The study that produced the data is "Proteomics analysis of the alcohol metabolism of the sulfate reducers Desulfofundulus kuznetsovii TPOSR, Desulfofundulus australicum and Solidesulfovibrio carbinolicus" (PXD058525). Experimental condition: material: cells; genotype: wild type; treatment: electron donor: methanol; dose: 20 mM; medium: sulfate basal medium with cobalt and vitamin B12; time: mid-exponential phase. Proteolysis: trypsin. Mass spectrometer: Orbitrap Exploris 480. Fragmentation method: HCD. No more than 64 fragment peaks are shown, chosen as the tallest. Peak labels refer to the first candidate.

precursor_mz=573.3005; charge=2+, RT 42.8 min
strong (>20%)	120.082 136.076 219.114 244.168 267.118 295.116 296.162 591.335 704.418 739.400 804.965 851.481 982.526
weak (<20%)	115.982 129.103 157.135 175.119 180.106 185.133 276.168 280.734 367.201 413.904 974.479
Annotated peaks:
| m/z | ion |
|---|---|
| 175.119 | y1 +R |
| 276.168 | y2 +T |
| 591.335 | y5 +MAL |
| 296.162 | y5 2+ |
| 704.418 | y6 +L |
| 851.481 | y7 +F |
| 982.526 | y8 +M |
| 295.116 | b2 +YM |
| 267.118 | a2 |
| 120.082 | imm(F) |
| 136.076 | imm(Y) |
Best match: YMFLMALTR (very high)
Bonds covered: 6 of 8
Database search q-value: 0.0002
Neutral mass: 1144.586 Da
Stretches of unproven order: M5-L7